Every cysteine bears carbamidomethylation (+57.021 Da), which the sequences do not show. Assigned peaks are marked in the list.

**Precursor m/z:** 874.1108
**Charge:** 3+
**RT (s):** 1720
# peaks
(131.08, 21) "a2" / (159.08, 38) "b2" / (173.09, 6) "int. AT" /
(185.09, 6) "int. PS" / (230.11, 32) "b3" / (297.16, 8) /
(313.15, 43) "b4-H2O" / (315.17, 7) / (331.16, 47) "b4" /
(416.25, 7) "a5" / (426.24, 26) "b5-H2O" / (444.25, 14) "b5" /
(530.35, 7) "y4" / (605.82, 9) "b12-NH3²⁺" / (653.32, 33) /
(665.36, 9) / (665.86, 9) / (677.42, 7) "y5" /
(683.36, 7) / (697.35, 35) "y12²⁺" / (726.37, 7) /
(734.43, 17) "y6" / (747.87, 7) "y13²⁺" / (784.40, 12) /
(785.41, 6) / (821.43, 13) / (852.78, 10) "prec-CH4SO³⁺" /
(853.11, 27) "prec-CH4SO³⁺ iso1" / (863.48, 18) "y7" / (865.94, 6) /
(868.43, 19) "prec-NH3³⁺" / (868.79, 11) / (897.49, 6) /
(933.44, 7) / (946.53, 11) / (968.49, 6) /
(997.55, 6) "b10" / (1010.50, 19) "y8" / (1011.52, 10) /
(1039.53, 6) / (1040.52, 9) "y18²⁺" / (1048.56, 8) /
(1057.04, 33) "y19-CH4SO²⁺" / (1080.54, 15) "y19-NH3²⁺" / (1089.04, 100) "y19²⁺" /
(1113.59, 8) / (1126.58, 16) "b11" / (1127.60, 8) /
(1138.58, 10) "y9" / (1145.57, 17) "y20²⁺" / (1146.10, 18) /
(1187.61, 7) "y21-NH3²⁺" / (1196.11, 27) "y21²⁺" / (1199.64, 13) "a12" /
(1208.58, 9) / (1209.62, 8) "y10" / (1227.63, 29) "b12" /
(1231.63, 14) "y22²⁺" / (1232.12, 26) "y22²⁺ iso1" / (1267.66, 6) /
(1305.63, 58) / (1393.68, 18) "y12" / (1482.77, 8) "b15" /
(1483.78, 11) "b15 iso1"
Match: SAATLPARTQETPSAQM[+15.9949]EGFLNRK - high
Modifications: oxidation on M17
Monoisotopic mass: 2619.3075 Da
Error: +1.2 ppm
Explained intensity: 73%
Bond coverage: 15 of 23
Residues the ladder does not order: S1-A2, A7-Q10, P13-S14, L21-K24

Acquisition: Derived from Homo sapiens. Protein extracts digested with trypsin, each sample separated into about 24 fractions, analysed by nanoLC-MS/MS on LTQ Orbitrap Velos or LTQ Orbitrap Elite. Fragmented by HCD.